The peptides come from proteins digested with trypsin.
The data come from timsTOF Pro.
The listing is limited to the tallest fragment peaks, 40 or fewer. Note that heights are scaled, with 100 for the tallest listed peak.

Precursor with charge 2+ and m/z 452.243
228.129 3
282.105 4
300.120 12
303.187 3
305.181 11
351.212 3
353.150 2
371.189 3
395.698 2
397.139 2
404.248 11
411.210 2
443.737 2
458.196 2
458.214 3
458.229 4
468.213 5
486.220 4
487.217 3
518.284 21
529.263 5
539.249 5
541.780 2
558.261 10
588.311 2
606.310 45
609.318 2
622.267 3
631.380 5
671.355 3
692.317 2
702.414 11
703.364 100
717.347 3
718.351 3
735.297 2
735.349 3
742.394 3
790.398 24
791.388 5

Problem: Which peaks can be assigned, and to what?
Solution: 305.181 -> y3; 404.248 -> y4; 606.310 -> y6; 703.364 -> y7; 790.398 -> y8; 395.698 -> y8 2+; 443.737 -> p-NH3 2+; 300.120 -> internal PSD; 486.220 -> internal PSDVS

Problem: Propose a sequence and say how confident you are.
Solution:
  LSPSDVSAK, 0.99

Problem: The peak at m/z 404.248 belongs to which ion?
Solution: That's y4 at m/z 404.248, in other words the last 4 residues (VSAK), charge 1+.

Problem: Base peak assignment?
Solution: m/z: 703.364 | Ion: y7 | Description: the last 7 residues (PSDVSAK), charge 1+

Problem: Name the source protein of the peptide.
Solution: Phosphoglucomutase (CCNA_00083, A0A0H3C2P3), residues 464 to 472.